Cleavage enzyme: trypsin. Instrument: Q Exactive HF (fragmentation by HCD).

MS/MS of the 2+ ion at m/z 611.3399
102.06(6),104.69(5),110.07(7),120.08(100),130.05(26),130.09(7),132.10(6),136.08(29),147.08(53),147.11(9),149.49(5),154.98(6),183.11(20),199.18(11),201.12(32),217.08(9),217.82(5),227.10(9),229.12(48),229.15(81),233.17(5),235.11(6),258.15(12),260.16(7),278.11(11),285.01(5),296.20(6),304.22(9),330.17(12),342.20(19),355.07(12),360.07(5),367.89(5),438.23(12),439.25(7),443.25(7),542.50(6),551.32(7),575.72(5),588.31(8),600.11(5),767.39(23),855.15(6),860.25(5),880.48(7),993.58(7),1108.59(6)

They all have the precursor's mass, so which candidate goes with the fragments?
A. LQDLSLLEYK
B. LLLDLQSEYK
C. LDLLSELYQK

Answer: C

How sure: 99%
Annotated peaks: [(102.06, "imm. E"), (130.09, "y1-NH3"), (136.08, "imm. Y"), (147.11, "y1"), (201.12, "a2"), (229.12, "b2"), (258.15, "y2-NH3"), (330.17, "int LSE"), (342.20, "b3"), (438.23, "y3"), (443.25, "int LLSE"), (551.32, "y4"), (767.39, "y6"), (880.48, "y7"), (1108.59, "y9")]